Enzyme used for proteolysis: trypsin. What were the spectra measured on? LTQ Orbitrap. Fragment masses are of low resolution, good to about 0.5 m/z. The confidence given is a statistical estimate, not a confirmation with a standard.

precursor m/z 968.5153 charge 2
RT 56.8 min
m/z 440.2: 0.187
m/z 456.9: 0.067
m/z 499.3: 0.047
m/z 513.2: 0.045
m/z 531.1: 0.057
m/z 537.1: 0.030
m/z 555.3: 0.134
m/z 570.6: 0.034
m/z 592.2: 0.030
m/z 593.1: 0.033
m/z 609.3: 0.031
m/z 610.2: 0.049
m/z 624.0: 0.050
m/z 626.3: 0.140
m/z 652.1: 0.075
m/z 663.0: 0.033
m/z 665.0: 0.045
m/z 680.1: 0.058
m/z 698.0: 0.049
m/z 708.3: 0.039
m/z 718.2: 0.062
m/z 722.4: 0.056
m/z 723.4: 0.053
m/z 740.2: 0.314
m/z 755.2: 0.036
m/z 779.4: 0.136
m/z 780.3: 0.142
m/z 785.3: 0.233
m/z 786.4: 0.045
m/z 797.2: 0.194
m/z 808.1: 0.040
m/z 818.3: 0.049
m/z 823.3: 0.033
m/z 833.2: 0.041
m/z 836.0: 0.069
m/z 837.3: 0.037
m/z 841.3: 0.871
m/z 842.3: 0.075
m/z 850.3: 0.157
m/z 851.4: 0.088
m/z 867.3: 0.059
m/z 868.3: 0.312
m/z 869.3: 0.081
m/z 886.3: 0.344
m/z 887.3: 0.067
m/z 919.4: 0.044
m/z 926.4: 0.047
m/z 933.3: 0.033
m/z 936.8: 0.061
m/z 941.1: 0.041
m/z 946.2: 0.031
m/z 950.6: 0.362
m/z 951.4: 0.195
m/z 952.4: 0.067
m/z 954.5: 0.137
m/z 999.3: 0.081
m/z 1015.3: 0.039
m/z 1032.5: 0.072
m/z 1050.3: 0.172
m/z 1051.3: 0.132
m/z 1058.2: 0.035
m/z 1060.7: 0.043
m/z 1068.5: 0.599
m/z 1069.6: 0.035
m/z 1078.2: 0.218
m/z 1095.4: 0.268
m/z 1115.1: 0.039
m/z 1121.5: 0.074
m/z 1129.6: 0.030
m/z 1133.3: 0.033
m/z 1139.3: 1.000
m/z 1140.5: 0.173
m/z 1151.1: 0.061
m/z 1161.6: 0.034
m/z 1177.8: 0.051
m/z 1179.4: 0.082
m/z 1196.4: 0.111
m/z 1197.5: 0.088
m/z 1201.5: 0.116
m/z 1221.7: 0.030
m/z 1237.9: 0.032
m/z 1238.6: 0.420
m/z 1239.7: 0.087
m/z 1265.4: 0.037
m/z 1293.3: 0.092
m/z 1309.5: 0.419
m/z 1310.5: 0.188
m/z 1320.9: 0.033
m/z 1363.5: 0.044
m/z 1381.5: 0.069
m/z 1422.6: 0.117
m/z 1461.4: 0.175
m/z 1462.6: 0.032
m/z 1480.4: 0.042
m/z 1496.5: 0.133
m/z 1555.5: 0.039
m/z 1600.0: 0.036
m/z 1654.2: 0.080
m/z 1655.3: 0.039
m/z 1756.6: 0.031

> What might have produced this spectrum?
1. VQNATLAVANITNADSATR(+6.02) (0.99)

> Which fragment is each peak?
{"y11": 1139.3, "y8": 841.3, "y10": 1068.5, "y12": 1238.6, "y13": 1309.5, "y7": 740.2, "b9": 868.3, "b11": 1095.4, "b8": 797.2, "y4": 440.2, "y11 13C": 1140.5, "y10-H2O": 1050.3, "b9-H2O": 850.3, "b8-NH3": 780.3, "y6": 626.3, "y9": 954.5, "b8-H2O": 779.4, "y5": 555.3, "b15": 1496.5, "y10-H2O 13C": 1051.3, "y14": 1422.6, "b12": 1196.4, "b12 13C": 1197.5, "y12 13C": 1239.7, "b9 13C": 869.3, "y8 13C": 842.3, "y11-H2O": 1121.5, "b6-NH3": 610.2, "b14-H2O": 1363.5, "y10 13C": 1069.6, "y8-H2O": 823.3, "y5-H2O": 537.1}

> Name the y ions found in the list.
y4, y5, y6, y7, y8, y9, y10, y11, y12, y13 and y14.